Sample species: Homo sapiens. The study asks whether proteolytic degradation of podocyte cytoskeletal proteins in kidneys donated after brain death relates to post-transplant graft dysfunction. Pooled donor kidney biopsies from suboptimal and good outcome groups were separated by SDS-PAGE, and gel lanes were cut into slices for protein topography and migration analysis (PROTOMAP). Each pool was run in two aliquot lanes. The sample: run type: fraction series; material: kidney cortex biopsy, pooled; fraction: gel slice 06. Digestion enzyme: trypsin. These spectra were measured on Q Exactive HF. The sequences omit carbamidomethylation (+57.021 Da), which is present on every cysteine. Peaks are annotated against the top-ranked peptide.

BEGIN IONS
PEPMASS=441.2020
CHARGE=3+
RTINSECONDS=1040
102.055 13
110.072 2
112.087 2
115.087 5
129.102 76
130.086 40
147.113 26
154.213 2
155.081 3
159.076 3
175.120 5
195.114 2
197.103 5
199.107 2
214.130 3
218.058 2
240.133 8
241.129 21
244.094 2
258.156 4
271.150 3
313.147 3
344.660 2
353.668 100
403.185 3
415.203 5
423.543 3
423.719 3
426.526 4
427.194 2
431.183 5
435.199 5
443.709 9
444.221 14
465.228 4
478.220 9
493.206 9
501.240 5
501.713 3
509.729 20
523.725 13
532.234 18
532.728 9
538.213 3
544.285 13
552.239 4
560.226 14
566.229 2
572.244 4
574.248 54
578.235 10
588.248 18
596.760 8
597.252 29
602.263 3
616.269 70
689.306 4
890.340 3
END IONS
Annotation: 147.113 is y1; 493.206 is y4; 353.668 is y6^2+; 532.728 is y10^2+; 258.156 is b2; 444.221 is b4; 501.240 is b5; 616.269 is b6; 415.203 is b8^2+; 443.709 is b9^2+; 523.725 is b10^2+; 588.248 is b11^2+; 129.102 is y1-H2O; 130.086 is y1-NH3; 689.306 is y6-NH3; 344.660 is y6-H2O^2+; 431.183 is y8-NH3^2+; 602.263 is y11-NH3^2+; 241.129 is b2-NH3; 427.194 is b4-NH3; 435.199 is p-H2O^3+; 214.130 is int. RG; 218.058 is int. GC; 244.094 is int. GEG; 271.150 is int. GRG; 102.055 is immonium E; 112.087 is immonium R-NH3
Possible sequences:
#1 TRGEGDGRGCEK [0.99]
PTMs: only the fixed ones
Elemental formula: C49H84N20O21S
Monoisotopic mass: 1320.5841 Da
Intensity explained: 65%
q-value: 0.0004
Protein: Pleckstrin homology domain-containing family A member 6 (PLEKHA6, Q9Y2H5)
Position in protein: 207-218
Protein's organism: Homo sapiens
Stretches of unproven order: T1-R2, G3-E4, G7-R8